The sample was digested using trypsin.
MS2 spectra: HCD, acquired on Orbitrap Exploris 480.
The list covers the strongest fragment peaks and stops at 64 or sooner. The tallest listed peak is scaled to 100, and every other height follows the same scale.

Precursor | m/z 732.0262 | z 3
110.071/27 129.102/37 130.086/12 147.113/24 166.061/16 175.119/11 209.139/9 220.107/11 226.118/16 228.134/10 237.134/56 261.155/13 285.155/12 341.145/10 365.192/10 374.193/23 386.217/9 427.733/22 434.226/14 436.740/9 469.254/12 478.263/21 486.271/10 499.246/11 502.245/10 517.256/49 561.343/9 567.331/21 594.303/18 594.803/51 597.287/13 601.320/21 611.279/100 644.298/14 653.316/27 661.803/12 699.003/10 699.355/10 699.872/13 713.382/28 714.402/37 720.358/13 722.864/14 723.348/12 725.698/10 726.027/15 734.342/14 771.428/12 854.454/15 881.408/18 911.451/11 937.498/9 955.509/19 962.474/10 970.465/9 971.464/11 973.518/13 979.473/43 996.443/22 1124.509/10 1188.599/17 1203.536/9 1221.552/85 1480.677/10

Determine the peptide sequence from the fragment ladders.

Precursor (3+) at m/z 732.0262: neutral mass 2193.057 Da.

y ladder, starting at 19.018 for water plus a proton, read from the C-terminus:
y1 147.113: +128.095 = K
y(n) 434.226: +287.113 = a gap, perhaps T + W
y(n) 597.287: +163.061 = Y
y(n) 734.342: +137.055 = H
y(n) 881.408: +147.066 = F
y(n) 996.443: +115.035 = D
y(n) 1124.509: +128.066 = Q
y(n) 1221.552: +97.043 = P
y(n) 1480.677: +259.125 = a gap, perhaps K + M
From the final y ion to the whole peptide (MH+): 713.39 = a stretch that the mass alone does not identify

With a proton (1.007) as the starting point, the b ladder from the N-terminus reads:
b2 237.134: +236.127 = a gap, perhaps H + V
b3 374.193: +137.059 = H
b(n) 502.245: +128.052 = a gap, perhaps Q, or A + G
b(n) 601.320: +99.075 = V
b(n) 714.402: +113.082 = L/I
b(n) 771.428: +57.026 = G
b(n) 973.518: +202.090 = a gap, perhaps A + M, or T + T

Putting the steps together: <236.127>H<128.052>VLG<202.090>PQDFHY<287.113>K. This is not a full sequence. Read L as L or I.

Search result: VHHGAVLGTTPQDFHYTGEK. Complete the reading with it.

VH weighs 236.127, for the gap of 236.127.
GA weighs 128.059, for the gap of 128.052.
TT weighs 202.095, for the gap of 202.090.
TGE weighs 287.112, for the gap of 287.113.
Calculated mass 2193.060 Da; observed 2193.057 Da.

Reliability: almost certain
Matched peaks:
y1 147.113
y4 434.226
y5 597.287
y6 734.342
y7 881.408
y8 996.443
y9 1124.509
y10 1221.552
y10^2 611.279
y11^2 661.803
y13 1480.677
y18^2 979.473
y18^3 653.316
y19^3 699.003
b2 237.134
b3 374.193
b5 502.245
b6 601.320
b7 714.402
b8 771.428
b8^2 386.217
b9^2 436.740
b10 973.518
y1-18 129.102
y1-17 130.086
y10-18 1203.536
y18-18^2 970.465
b9-18 854.454
b9-18^2 427.733
b10-18 955.509
b10-18^2 478.263
a2 209.139
precursor-18^3 726.027
int PQ 226.118
int GAV 228.134
int PQD 341.145
int HGAV 365.192
imm H 110.071